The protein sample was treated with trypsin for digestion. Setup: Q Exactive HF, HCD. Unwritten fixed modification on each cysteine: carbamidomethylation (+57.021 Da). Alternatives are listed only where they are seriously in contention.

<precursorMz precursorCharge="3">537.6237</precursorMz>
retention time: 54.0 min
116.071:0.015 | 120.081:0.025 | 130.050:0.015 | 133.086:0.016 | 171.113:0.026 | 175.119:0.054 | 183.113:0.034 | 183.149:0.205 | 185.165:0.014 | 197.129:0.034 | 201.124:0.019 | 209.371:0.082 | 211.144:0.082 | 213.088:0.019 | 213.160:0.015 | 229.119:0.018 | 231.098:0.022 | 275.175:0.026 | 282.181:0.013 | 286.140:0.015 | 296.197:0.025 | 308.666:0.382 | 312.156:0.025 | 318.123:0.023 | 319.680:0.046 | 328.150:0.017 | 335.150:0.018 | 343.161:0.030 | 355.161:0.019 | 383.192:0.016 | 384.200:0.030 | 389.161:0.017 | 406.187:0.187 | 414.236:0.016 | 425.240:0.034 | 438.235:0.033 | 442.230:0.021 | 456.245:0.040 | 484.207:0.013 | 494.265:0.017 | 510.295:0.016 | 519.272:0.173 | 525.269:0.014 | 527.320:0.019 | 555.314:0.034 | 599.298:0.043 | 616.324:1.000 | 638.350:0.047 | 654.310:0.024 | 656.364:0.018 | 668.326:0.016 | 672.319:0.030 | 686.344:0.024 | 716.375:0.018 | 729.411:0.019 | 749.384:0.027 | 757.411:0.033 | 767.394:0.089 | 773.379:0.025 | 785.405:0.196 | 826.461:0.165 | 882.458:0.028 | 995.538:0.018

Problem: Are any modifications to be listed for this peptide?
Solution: No.

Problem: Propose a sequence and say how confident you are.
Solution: LGIGDVTEPLPLACR - 0.99

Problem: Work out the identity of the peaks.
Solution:
| m/z | ion |
|---|---|
| 171.113 | b2+ |
| 175.119 | y1+ |
| 183.113 | int. VT-H2O |
| 183.149 | int. PL-CO |
| 201.124 | int. VT |
| 211.144 | int. PL |
| 213.088 | int. TE-H2O |
| 231.098 | int. TE |
| 282.181 | int. PLA |
| 286.140 | int. IGD |
| 308.666 | y5++ |
| 318.123 | y2-NH3+ |
| 328.150 | int. TEP |
| 335.150 | y2+ |
| 343.161 | int. GIGD |
| 389.161 | y3-NH3+ |
| 406.187 | y3+ |
| 438.235 | b5-H2O+ |
| 456.245 | b5+ |
| 519.272 | y4+ |
| 527.320 | a6+ |
| 555.314 | b6+ |
| 599.298 | y5-NH3+ |
| 616.324 | y5+ |
| 638.350 | b7-H2O+ |
| 656.364 | b7+ |
| 729.411 | y6+ |
| 749.384 | y14++ |
| 757.411 | a8+ |
| 767.394 | b8-H2O+ |
| 785.405 | b8+ |
| 826.461 | y7+ |
| 882.458 | b9+ |
| 995.538 | b10+ |

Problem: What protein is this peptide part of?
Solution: LL-diaminopimelate aminotransferase (dapL, Q55828), residues 39 to 53.

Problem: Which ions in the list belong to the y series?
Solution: y1, y2, y3, y4, y5, y6, y7 and y14.

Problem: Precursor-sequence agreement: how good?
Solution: We calculate m/z 537.6239, so the error is -0.3 ppm.